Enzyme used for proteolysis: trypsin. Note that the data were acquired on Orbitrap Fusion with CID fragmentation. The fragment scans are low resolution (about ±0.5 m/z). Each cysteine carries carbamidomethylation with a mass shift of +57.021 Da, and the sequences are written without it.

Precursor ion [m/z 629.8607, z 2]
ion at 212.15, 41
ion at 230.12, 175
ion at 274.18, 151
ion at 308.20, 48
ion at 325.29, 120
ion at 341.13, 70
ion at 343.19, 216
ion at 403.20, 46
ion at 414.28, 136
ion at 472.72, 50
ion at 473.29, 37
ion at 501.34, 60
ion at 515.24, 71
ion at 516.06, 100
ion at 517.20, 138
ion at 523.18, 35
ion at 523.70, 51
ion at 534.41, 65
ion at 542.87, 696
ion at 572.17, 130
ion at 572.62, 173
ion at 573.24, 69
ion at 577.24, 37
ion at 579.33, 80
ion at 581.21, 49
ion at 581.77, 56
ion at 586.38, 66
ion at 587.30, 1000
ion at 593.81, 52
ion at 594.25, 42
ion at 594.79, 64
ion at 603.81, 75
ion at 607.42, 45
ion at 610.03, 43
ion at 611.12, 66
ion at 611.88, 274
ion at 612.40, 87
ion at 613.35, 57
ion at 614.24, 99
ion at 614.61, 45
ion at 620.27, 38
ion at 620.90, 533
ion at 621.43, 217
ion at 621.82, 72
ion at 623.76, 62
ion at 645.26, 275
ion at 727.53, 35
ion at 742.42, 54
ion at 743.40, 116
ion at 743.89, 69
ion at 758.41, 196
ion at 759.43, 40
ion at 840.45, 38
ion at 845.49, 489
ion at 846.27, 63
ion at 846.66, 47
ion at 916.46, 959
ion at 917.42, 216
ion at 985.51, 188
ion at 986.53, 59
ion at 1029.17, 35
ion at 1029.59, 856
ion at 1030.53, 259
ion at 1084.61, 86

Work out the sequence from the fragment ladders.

The precursor at m/z 629.8607 with charge 2+ has a neutral mass of 1257.707 Da.

y fragments, read from the C-terminus, starting with one water and one proton (19.018):
y2 274.18: +255.16 = maybe R + V; order not shown
y3 403.20: +129.02 = E
y4 517.20: +114.00 = N
y5 645.26: +128.06 = K/Q
y6 758.41: +113.15 = L/I
y7 845.49: +87.08 = S
y8 916.46: +70.97 = A
y9 1029.59: +113.13 = L/I
Interval from the last y ion to the full peptide (MH+): 229.12 = maybe D + N, or K/Q + T; order not shown

Here is the b series, read from the N-terminus and starting from a proton (1.007):
b2 230.12: +229.11 = maybe D + N, or K/Q + T; order not shown
b3 343.19: +113.07 = L/I
b4 414.28: +71.09 = A
b5 501.34: +87.06 = S
b6 614.24: +112.90 = L/I
b7 742.42: +128.18 = K/Q
b9 985.51: +243.09 = maybe D + K/Q, or E + N, or G + W, or R + S; order not shown
b10 1084.61: +99.10 = V
Difference between MH+ less water and the last b ion: 156.09 = R

These singly charged ions give only part of the sequence: <gap 229.11>LASL(K/Q)NEVR. L = Leu or Ile.

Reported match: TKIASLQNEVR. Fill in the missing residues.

The gap of 229.11 is TK, calculated 229.143.
Its calculated mass is 1257.704 Da, and the precursor gives 1257.707.

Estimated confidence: 99%
Peak assignments: 274.18 [y2 +VR], 403.20 [y3 +E], 517.20 [y4 +N], 645.26 [y5 +Q], 758.41 [y6 +L], 845.49 [y7 +S], 916.46 [y8 +A], 1029.59 [y9 +I], 515.24 [y9(2+)], 579.33 [y10(2+) +K], 230.12 [b2 +TK], 343.19 [b3 +I], 414.28 [b4 +A], 501.34 [b5 +S], 614.24 [b6 +L], 742.42 [b7 +Q], 985.51 [b9 +NE], 1084.61 [b10 +V], 542.87 [b10(2+)], 212.15 [b2-H2O], 325.29 [b3-H2O], 473.29 [a5], 586.38 [a6], 620.90 [precursor-H2O(2+)], 759.43 [y6 isotope], 917.42 [y8 isotope], 986.53 [b9 isotope], 1030.53 [y9 isotope]